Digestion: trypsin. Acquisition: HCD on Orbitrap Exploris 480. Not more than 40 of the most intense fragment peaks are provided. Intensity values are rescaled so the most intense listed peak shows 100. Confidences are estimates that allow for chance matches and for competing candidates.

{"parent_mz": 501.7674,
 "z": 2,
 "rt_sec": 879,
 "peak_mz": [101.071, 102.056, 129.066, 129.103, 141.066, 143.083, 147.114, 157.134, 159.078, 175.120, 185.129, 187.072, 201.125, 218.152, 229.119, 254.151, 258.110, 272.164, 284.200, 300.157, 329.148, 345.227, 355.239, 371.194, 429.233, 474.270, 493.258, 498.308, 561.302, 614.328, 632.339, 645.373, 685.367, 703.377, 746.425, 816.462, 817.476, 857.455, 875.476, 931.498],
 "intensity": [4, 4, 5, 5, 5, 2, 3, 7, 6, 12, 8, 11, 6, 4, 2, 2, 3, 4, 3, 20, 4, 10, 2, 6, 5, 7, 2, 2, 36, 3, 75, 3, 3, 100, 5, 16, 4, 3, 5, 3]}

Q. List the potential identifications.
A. ADIAASEGLR (high)

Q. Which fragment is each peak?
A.
102.056 → imm E
143.083 → int. AA
157.134 → int. IA-CO
159.078 → a2
175.120 → y1
185.129 → int. IA
187.072 → b2
201.125 → int. DI-CO
229.119 → int. DI
272.164 → a3
300.157 → b3
345.227 → y3
371.194 → b4
474.270 → y4
493.258 → precursor-NH3 2+
561.302 → y5
614.328 → y6-H2O
632.339 → y6
685.367 → y7-H2O
703.377 → y7
816.462 → y8
931.498 → y9

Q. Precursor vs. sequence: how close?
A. The deviation from the calculated m/z of 501.7644 is +6.1 ppm.

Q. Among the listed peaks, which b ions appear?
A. b2, b3 and b4.